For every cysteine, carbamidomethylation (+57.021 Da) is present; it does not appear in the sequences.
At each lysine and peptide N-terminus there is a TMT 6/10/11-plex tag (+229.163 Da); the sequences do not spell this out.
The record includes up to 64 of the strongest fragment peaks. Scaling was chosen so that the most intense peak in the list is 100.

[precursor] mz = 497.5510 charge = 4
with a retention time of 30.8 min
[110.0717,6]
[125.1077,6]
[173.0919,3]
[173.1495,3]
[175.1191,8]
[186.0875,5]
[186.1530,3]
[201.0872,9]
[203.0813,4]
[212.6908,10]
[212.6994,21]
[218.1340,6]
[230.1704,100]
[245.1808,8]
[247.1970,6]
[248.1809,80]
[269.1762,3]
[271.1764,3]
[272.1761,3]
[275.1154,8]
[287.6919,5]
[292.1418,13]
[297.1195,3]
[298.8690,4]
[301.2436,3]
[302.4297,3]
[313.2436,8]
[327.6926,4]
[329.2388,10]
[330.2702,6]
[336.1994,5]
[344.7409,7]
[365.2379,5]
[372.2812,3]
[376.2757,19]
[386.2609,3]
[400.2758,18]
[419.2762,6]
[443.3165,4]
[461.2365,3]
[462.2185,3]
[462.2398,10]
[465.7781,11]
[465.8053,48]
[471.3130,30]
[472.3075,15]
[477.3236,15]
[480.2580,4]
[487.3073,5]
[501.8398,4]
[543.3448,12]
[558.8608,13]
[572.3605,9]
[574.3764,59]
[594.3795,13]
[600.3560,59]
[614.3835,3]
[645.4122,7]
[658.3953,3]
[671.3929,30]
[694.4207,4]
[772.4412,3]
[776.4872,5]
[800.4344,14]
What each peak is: tag ion 230.1704, y3++ 287.6919, a1 301.2436, b1 329.2388, a2 372.2812, y1 376.2757, b2 400.2758, a3 443.3165, b3 471.3130, y2 477.3236, y5++ 501.8398, internal ANK 543.3448, y6++ 558.8608, a4 572.3605, y3 574.3764, y7++ 594.3795, b4 600.3560, internal ANKA 614.3835, y4 645.4122, b5 671.3929, y9++ 694.4207, a6 772.4412, b6 800.4344
Shortlist:
#1 VAAEAEANKAPTK (prob. 99%)
Modified residues: only the fixed ones | Molecular formula: C79[13C]12H154N19[15N]3O26 | Theoretical neutral mass: 1986.1718 Da | Mass error: +1.5 ppm | Share of listed intensity explained: 54% | Bonds covered: 12 of 12 | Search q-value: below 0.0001 | Protein match: Uncharacterized protein (Synpcc7942_0843, Q31PZ5) | Residues: 98-110 | Species: Synechococcus elongatus | Order taken from the database: none

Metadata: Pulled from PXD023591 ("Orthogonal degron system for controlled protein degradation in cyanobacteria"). The sample was obtained from Synechococcus elongatus PCC 7942 = FACHB-805. Sample conditions: strain: PCC 7942; method: TMT labelling, nanoLC-MS/MS Q Exactive HF-X, HCD DDA; mixed conditions: uninduced, 2 h induced, 4 h induced degron system (3 replicates each). Peptides were produced with trypsin as the protease.